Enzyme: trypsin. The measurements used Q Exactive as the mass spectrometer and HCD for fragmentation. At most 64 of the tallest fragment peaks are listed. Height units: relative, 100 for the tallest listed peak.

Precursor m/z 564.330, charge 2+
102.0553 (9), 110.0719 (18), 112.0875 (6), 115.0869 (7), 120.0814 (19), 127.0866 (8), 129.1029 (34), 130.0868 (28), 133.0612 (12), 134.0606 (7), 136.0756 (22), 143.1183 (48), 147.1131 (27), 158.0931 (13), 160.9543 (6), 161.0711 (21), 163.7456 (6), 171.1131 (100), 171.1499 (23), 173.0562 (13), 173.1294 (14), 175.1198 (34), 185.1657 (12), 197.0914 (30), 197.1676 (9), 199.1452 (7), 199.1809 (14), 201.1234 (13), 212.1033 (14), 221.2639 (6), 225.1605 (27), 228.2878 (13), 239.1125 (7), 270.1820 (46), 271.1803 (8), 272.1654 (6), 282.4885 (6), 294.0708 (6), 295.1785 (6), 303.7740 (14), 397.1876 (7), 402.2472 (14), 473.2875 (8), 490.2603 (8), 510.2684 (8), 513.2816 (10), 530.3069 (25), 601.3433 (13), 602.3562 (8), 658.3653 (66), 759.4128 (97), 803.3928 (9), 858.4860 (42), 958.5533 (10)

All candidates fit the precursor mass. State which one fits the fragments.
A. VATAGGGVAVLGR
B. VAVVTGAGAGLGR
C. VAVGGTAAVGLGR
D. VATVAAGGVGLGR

B: VAVVTGAGAGLGR. The number of matched b and y ions is 3 for A, 10 for B, 5 for C and 4 for D.

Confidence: 0.99
Ion assignments:
ion	m/z
imm R-NH3	112.0875
a2	143.1183
y1-NH3	158.0931
b2	171.1131
int(VV-CO)	171.1499
int(VT-CO)	173.1294
y1	175.1198
int(VV)	199.1452
int(VT)	201.1234
b3	270.1820
y4	402.2472
y5	473.2875
y6-NH3	513.2816
y6	530.3069
y7	601.3433
y8	658.3653
y9	759.4128
y10	858.4860